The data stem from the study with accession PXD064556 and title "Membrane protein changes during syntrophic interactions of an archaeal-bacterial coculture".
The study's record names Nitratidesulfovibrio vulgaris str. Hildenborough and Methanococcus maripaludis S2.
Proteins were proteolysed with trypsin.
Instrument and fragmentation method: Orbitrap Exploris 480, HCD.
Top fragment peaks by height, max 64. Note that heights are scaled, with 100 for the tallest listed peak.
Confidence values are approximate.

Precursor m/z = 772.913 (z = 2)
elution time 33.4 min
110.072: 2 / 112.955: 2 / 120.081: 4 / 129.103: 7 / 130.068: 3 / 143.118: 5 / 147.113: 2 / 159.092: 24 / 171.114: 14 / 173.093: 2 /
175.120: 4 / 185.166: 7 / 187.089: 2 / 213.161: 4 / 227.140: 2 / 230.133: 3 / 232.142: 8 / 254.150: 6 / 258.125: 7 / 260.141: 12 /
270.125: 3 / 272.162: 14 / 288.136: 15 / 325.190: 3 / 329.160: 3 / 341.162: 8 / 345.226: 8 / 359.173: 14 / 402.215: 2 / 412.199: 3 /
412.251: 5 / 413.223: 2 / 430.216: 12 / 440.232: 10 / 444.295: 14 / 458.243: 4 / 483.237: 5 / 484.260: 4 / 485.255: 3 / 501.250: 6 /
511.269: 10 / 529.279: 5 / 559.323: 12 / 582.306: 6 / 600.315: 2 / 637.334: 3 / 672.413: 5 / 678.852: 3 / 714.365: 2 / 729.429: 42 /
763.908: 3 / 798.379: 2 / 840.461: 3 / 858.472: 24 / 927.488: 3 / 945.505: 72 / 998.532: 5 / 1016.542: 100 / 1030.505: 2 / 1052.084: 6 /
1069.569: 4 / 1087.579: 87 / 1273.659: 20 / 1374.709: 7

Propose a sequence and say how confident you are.
1. VATWAASEGIDVLGR (firm, 99%)

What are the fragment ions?
| m/z | ion |
|---|---|
| 175.120 | y1 +R |
| 232.142 | y2 +G |
| 345.226 | y3 +L |
| 444.295 | y4 +V |
| 559.323 | y5 +D |
| 672.413 | y6 +I |
| 729.429 | y7 +G |
| 858.472 | y8 +E |
| 945.505 | y9 +S |
| 1016.542 | y10 +A |
| 1087.579 | y11 +A |
| 1273.659 | y12 +W |
| 637.334 | y12^2 |
| 1374.709 | y13 +T |
| 171.114 | b2 +VA |
| 272.162 | b3 +T |
| 458.243 | b4 +W |
| 529.279 | b5 +A |
| 600.315 | b6 +A |
| 840.461 | y8-H2O |
| 927.488 | y9-H2O |
| 998.532 | y10-H2O |
| 1069.569 | y11-H2O |
| 678.852 | y13-H2O^2 |
| 714.365 | y14-H2O^2 |
| 254.150 | b3-H2O |
| 440.232 | b4-H2O |
| 511.269 | b5-H2O |
| 582.306 | b6-H2O |
| 798.379 | b8-H2O |
| 143.118 | a2 |
| 763.908 | parent-H2O^2 |
| 173.093 | int(AT) |
| 185.166 | int(VL-CO) |
| 213.161 | int(VL) |
| 258.125 | int(WA) |
| 260.141 | int(TW-CO) |
| 270.125 | int(TW-H2O) |
| 288.136 | int(TW) |
| 329.160 | int(WAA) |
| 341.162 | int(ATW-H2O) |
| 359.173 | int(ATW) |
| 159.092 | W immonium |

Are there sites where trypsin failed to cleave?
There are none.

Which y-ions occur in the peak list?
y1, y2, y3, y4, y5, y6, y7, y8, y9, y10, y11, y12 and y13.

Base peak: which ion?
The peak at m/z 1016.542 is the ion y10, which here means the last 10 residues (ASEGIDVLGR), charge 1+.

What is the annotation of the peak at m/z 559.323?
That's y5 at m/z 559.323, in other words the last 5 residues (DVLGR), charge 1+.